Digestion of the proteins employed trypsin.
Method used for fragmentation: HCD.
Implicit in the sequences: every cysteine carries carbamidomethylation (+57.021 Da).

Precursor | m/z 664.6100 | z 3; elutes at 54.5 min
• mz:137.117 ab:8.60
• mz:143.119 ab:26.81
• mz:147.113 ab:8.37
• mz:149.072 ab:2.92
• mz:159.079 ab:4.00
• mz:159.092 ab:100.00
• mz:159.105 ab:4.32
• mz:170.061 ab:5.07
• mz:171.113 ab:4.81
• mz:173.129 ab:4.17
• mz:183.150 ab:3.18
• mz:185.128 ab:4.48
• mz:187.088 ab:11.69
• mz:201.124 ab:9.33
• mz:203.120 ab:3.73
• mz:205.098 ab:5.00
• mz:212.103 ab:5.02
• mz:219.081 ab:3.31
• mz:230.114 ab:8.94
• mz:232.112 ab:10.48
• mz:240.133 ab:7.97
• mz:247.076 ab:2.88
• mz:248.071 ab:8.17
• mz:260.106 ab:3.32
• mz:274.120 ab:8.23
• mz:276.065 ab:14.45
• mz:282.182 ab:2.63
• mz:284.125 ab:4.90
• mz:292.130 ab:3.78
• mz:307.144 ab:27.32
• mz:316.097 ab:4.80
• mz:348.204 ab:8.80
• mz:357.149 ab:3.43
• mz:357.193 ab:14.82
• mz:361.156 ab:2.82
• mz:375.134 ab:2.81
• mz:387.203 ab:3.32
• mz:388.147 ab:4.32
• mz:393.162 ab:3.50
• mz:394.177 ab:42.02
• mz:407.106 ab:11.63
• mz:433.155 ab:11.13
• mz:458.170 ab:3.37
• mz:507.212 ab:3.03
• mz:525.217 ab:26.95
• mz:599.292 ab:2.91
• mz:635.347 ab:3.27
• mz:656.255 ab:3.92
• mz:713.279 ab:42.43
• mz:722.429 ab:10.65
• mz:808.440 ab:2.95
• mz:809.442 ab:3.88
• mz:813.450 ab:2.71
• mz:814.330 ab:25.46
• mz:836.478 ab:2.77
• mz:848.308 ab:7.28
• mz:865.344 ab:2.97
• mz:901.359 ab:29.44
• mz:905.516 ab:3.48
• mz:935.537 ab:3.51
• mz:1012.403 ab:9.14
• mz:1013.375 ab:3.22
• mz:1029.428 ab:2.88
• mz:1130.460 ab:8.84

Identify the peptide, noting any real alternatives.
GLWMDCVTQSTGMMSCK (99%)

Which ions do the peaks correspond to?
m/z 147.113: y1
m/z 307.144: y2
m/z 394.177: y3
m/z 525.217: y4
m/z 656.255: y5
m/z 713.279: y6
m/z 814.330: y7
m/z 901.359: y8
m/z 1029.428: y9
m/z 1130.460: y10
m/z 171.113: b2
m/z 357.193: b3
m/z 507.212: y4-H2O
m/z 143.119: a2
m/z 173.129: int. VT-CO
m/z 201.124: int. VT
m/z 212.103: int. TQ-H2O
m/z 219.081: int. MS
m/z 230.114: int. TQ
m/z 232.112: int. CV-CO
m/z 247.076: int. MD
m/z 248.071: int. SC
m/z 260.106: int. CV
m/z 276.065: int. DC
m/z 361.156: int. CVT
m/z 375.134: int. DCV
m/z 407.106: int. MDC
m/z 433.155: int. WMD
m/z 159.092: W immonium

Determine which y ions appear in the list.
y1, y2, y3, y4, y5, y6, y7, y8, y9 and y10.

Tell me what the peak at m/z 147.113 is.
The peak at m/z 147.113 is assigned to y1, which represents the last residue (K), charge 1+.

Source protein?
Claudin-7 (CLDN7, O95471), residues 49 to 65.

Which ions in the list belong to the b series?
b2 and b3.